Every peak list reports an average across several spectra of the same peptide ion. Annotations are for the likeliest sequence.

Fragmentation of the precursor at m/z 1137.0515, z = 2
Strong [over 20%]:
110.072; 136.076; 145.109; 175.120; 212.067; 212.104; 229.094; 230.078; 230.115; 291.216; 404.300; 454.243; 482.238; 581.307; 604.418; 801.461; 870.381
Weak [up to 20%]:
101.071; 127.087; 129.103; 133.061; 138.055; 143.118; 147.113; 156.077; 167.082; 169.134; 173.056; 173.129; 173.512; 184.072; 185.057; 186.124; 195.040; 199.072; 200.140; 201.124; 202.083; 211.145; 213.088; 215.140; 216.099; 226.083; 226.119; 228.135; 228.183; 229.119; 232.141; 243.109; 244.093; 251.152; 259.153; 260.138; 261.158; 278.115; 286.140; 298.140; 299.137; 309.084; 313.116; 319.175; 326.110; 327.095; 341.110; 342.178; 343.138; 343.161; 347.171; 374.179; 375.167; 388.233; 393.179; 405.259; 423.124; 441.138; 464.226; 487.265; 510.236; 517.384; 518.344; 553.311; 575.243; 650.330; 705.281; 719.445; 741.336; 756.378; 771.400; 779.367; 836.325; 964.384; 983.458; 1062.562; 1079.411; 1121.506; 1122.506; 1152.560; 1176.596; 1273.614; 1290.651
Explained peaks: y1 +K(+144.10) (291.216); y2 +L (404.300); y3 +L (517.384); y4 +S (604.418); y5 +D (719.445); y8 +NND (1062.562); y9 +N (1176.596); y10 +N (1290.651); b1 +(+144.10)-S (232.141); b2 +S (319.175); b3 +Y (482.238); b4 +V (581.307); b5 +C(+57.02) (741.336); b6 +E (870.381); b7 +L (983.458); y10-NH3 (1273.614); b3-H2O (464.226); a3 (454.243); a4 (553.311); internal LNN (342.178); internal NNN (343.138); immonium Y (136.076); cleaved tag (145.109)
Sequence: (+144.10)-SSYVC(+57.02)ELNNNNDDSLLK(+144.10) - very strong, 99%
Modified residues: an iTRAQ 4-plex tag on the N-terminus, carbamidomethylation on C5 and an iTRAQ 4-plex tag on K17 | Formula: C89[13C]6H153N25[15N]2O35S | Monoisotopic mass: 2272.0885 Da | Backbone bonds with an ion: 14 of 16 | Stretches of unproven order: N10-D12

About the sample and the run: This one is from Plasmodium falciparum. The technique used to fragment the peptides was HCD.